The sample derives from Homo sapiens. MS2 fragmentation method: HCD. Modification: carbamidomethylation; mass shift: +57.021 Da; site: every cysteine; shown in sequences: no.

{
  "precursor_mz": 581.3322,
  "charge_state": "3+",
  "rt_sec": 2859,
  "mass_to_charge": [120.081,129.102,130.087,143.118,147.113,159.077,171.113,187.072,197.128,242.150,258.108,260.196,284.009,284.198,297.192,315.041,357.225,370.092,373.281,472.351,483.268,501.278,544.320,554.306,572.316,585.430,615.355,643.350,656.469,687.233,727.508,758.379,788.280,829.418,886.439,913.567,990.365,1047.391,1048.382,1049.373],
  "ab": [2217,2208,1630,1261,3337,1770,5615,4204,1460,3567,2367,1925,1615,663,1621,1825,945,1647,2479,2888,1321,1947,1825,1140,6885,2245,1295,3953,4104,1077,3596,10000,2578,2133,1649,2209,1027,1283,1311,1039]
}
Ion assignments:
y1: 147.113
y2: 260.196
y3: 373.281
y4: 472.351
y5: 585.430
y6: 656.469
y7: 727.508
y9: 913.567
b7: 643.350
b8: 758.379
b9: 829.418
b10: 886.439
y1-NH3: 130.087
a1: 129.102
int. SA: 159.077
int. AD: 187.072
int. AAD: 258.108
int. ALV: 284.198
Putative peptide: [Carbamyl]-LTVGSAADAGEAALVLLK (confidence 90%)
PTMs: carbamylation on the N-terminus
Chemical formula: C76H132N20O26
Explained intensity: 55%
Precursor neutral mass: 1740.975 Da
Residues the ladder does not order: L1-A7